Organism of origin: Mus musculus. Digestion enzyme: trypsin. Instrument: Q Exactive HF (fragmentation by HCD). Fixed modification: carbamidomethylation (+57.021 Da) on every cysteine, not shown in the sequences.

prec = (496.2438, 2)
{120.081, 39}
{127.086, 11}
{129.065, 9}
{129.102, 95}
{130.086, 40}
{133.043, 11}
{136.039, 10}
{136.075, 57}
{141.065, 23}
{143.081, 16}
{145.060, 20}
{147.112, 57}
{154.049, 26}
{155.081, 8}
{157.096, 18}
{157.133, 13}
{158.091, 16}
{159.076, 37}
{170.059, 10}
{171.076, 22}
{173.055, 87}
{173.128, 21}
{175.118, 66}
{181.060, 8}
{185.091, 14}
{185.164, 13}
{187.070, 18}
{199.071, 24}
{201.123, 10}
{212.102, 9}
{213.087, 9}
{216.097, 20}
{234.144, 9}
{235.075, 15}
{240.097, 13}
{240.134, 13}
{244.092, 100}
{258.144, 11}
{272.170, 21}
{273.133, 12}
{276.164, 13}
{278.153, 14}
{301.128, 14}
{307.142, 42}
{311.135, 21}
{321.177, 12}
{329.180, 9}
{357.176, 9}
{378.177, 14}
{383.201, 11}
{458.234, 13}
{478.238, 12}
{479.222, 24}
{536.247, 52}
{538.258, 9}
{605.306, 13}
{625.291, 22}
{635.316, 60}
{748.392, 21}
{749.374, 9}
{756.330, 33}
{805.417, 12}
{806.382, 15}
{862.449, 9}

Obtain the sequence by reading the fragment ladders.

The precursor sits at m/z 496.2438 with charge 2+, so the neutral mass is 990.473 Da.

y series (read from the C-terminus; start 19.018, water plus a proton):
y1 147.112: +128.094 = K
y2 307.142: +160.030 = C(+57.02)
y3 378.177: +71.035 = A
y4 479.222: +101.045 = T
y5 536.247: +57.025 = G
y6 635.316: +99.069 = V
y7 748.392: +113.076 = L/I
Step from the final y ion to the whole peptide (MH+): 243.09 = a gap that may be D + Q, or E + N, or G + W (this step gives no order)

b ions read from the N-terminal end; the starting point is a proton (1.007):
b2 173.055: +172.048 = a gap that may be D + G (this step gives no order)
b3 244.092: +71.037 = A
b4 357.176: +113.084 = L/I

Together the steps give [gap 172.048]ALVGTACK, with each open stretch written as its mass. Leu and Ile weigh the same, so both are written L.

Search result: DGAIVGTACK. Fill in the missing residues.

172.048 = DG (calculated 172.048)
Total: 990.480 Da calculated, 990.473 Da from the precursor.

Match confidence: 0.99
Explained peaks:
244.09  b3
129.10  y1-H2O
173.06  b2
635.32  y6
147.11  y1
536.25  y5
307.14  y2
130.09  y1-NH3
479.22  y4
748.39  y7
216.10  a3
145.06  a2
378.18  y3
240.13  int. VGT-H2O
258.14  int. VGT
133.04  imm. C(cam)
357.18  b4
329.18  a4